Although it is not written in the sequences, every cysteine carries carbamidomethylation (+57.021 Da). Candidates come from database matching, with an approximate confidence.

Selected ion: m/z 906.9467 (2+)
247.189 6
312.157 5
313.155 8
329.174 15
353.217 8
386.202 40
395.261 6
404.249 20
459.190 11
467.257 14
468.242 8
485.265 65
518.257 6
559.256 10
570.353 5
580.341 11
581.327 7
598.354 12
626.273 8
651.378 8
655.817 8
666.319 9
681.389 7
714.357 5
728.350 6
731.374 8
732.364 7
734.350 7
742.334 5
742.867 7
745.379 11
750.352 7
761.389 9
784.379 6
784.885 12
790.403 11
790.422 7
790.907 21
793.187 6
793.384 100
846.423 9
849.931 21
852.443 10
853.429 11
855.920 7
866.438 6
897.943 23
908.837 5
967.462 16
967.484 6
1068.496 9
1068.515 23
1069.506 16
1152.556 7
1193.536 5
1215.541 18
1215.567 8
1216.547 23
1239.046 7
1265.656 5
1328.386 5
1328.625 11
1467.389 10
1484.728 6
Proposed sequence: NITGVLM[Oxidation]TDSDFVSAVK [almost certain]
Mods: oxidation on M7; Bond coverage: 9 of 16; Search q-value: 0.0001; Order taken from the database: T8-D9, S10-V13, S14-K17
Fragment assignments: 793.384 (y15^2) | 485.265 (b5) | 386.202 (b4) | 1068.515 (y10) | 897.943 (parent-H2O^2) | 849.931 (y16^2) | 404.249 (y4) | 467.257 (b5-H2O) | 598.354 (b6) | 784.885 (y15-NH3^2) | 1328.625 (y12) | 580.341 (b6-H2O) | 745.379 (b7) | 852.443 (y8) | 761.389 (y15-CH4SO^2) | 655.817 (y12-H2O^2) | 468.242 (b5-NH3) | 681.389 (b7-CH4SO) | 742.867 (y14^2) | 581.327 (b6-NH3) | 734.350 (y14-NH3^2) | 784.379 (y15-H2O^2) | 1484.728 (y14) | 312.157 (b3-NH3) | 714.357 (y13^2)

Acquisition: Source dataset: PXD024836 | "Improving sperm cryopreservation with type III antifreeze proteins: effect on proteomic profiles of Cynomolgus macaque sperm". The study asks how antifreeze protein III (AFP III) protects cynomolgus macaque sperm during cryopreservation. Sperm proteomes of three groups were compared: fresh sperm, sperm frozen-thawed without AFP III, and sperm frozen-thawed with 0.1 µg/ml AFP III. Conditions of this sample: organism: Macaca fascicularis; material: sperm. The sample was digested using trypsin. Acquired on timsTOF Pro.